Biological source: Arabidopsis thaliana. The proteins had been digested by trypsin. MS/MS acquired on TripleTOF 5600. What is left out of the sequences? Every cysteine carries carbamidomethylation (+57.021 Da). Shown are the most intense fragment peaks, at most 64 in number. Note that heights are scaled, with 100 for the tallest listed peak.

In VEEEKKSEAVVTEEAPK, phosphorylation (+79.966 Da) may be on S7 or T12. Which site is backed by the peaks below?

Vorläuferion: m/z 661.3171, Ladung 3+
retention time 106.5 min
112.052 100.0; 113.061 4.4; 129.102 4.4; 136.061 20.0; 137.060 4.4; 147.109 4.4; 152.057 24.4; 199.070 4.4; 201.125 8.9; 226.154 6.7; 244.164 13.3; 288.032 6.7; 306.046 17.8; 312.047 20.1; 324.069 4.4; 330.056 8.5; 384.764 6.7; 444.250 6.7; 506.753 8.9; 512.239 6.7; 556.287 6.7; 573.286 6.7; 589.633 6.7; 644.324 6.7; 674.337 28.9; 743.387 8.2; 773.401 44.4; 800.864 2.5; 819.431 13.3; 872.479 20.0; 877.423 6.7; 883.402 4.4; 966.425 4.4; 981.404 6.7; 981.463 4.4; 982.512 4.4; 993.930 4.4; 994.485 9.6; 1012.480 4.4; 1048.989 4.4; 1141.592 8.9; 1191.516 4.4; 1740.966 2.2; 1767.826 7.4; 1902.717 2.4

The site is S7, that is, VEEEKKS[Phospho]EAVVTEEAPK. The signal assigned to y(6)+ at 674.337, y(7)+ at 773.401 and y(8)+ at 872.479 is compatible with S7 and not with T12.

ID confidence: very strong
Fragment ions:
| m/z | ion |
|---|---|
| 244.164 | y(2)+ |
| 444.250 | y(4)+ |
| 573.286 | y(5)+ |
| 674.337 | y(6)+ |
| 773.401 | y(7)+ |
| 872.479 | y(8)+ |
| 877.423 | y(15)++ |
| 743.387 | b(6)+ |
| 129.102 | y(1)-H2O+ |
| 226.154 | y(2)-H2O+ |
| 1141.592 | y(11)-H3PO4+ |
| 1012.480 | b(9)-H3PO4+ |
| 506.753 | b(9)-H3PO4++ |
| 1191.516 | b(10)-H2O+ |
| 556.287 | b(10)-H3PO4++ |
| 201.125 | a(2)+ |